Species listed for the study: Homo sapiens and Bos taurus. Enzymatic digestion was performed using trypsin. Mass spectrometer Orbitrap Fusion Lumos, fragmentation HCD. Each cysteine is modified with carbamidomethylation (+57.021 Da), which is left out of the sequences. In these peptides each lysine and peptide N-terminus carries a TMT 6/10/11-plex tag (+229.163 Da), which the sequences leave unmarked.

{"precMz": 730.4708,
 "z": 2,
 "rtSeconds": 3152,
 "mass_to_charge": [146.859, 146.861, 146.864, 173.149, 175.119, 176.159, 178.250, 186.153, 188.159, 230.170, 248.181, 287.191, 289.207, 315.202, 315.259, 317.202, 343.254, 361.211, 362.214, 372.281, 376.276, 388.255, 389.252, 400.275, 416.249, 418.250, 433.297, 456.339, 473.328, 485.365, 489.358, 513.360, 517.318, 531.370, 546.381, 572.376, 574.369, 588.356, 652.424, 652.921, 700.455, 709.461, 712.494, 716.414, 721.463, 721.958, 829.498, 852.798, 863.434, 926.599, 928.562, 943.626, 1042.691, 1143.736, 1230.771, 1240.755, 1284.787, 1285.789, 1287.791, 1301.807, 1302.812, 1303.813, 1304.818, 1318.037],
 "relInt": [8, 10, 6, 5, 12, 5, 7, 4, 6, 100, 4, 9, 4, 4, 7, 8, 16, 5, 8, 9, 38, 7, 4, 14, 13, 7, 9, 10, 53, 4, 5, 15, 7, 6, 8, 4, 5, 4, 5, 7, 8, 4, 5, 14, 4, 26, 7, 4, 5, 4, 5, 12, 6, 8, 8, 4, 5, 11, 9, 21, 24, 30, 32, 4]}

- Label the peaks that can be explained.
  175.119 is y1, 943.626 is y6, 1042.691 is y7, 1143.736 is y8, 572.376 is y8(2+), 317.202 is b1, 418.250 is b2, 517.318 is b3, 588.356 is b4, 716.414 is b5, 829.498 is b6, 928.562 is b7, 926.599 is y6-NH3, 289.207 is a1, 721.463 is parent-H2O(2+), 721.958 is parent-NH3(2+), 230.170 is cleaved tag

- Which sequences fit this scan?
  STVAQLVKR (prob. 0.99)

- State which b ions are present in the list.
  b1, b2, b3, b4, b5, b6 and b7.

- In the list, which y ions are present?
  y1, y6, y7 and y8.